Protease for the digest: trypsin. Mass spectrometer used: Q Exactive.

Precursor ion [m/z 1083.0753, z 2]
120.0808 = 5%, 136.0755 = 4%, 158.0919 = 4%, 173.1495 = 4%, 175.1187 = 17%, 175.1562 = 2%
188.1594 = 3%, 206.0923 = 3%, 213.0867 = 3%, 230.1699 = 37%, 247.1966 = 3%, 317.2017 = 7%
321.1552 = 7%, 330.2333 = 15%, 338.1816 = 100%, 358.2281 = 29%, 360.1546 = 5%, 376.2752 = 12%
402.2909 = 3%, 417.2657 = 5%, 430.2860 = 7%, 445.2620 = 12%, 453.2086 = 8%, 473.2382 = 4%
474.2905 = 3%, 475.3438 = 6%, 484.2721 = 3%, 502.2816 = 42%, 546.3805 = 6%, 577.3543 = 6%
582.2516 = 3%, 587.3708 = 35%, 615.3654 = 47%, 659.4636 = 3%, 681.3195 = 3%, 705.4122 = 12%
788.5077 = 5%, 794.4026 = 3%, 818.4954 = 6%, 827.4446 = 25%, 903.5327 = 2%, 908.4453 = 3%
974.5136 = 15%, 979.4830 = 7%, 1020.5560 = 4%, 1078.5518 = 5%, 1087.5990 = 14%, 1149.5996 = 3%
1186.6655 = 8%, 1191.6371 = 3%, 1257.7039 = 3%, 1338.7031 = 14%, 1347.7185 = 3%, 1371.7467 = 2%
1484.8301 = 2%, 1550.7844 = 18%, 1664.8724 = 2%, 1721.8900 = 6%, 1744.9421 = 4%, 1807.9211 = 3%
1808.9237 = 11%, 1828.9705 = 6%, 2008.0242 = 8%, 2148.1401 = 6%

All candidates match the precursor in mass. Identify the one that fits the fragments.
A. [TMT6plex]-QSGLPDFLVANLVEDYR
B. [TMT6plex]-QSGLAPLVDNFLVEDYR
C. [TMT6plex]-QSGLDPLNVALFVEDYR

Option A. Count the b and y ions that match: 24 for A, 14 for B and 14 for C.

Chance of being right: 0.99
Peaks accounted for: immonium F at 120.0808, immonium Y at 136.0755, y1-NH3 at 158.0919, y1 at 175.1187, PD internal at 213.0867, whole tag at 230.1699, y2-NH3 at 321.1552, a1 at 330.2333, y2 at 338.1816, b1 at 358.2281, PDF internal at 360.1546, a2 at 417.2657, b2 at 445.2620, y3 at 453.2086, LPDF internal at 473.2382, a3 at 474.2905, b3-H2O at 484.2721, b3 at 502.2816, y4 at 582.2516, a4 at 587.3708, b4 at 615.3654, y5 at 681.3195, y6 at 794.4026, b6 at 827.4446, y7 at 908.4453, b7 at 974.5136, y8 at 979.4830, y9 at 1078.5518, b8 at 1087.5990, b9 at 1186.6655, y10 at 1191.6371, b10 at 1257.7039, y11 at 1338.7031, b11 at 1371.7467, b12 at 1484.8301, y13 at 1550.7844, y16 at 1807.9211